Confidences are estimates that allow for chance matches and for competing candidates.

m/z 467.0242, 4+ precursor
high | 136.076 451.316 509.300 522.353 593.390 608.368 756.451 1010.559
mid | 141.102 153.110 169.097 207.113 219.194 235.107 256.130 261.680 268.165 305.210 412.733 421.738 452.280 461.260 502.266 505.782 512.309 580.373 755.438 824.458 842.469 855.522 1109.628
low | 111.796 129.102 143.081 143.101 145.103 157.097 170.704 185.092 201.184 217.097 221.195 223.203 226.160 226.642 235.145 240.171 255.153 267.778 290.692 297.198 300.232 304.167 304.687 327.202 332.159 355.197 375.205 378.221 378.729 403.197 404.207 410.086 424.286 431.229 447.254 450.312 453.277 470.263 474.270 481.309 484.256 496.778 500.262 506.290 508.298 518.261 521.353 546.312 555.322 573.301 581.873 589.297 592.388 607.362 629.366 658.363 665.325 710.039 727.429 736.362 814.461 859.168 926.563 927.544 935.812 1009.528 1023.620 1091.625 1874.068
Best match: [iTRAQ8plex]-FGVFSPAVYAAK[iTRAQ8plex], probability 99%
Bonds covered: 11 of 11; Protein's organism: Phaeodactylum tricornutum; Observed mass: 1864.068 Da
Labelled peaks:
  451.316 y1
  226.160 y1^2
  522.353 y2
  261.680 y2^2
  593.390 y3
  297.198 y3^2
  756.451 y4
  378.729 y4^2
  855.522 y5
  926.563 y6
  1023.620 y7
  512.309 y7^2
  452.280 b1
  509.300 b2
  608.368 b3
  755.438 b4
  842.469 b5
  1010.559 b7
  1109.628 b8
  824.458 b5-18
  1091.625 b8-18
  424.286 a1
  481.309 a2
  580.373 a3
  129.102 int GV-28
  141.102 int PA-28
  143.081 int AA
  157.097 int GV
  169.097 int PA
  185.092 int SP
  207.113 int FS-28
  217.097 int FS-18
  235.107 int FS
  256.130 int SPA
  268.165 int PAV
  304.167 int GVF
  332.159 int FSP
  355.197 int SPAV
  403.197 int FSPA
  431.229 int VFSP
  502.266 int PAVYA
  573.301 int PAVYAA
  136.076 imm(Y)
  305.210 cleaved tag

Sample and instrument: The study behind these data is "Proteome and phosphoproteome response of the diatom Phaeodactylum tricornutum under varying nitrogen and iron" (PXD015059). Sample from Phaeodactylum tricornutum. The sample: material: cells. The enzyme used for digestion was trypsin. The experiment used LTQ Orbitrap Velos as its mass spectrometer.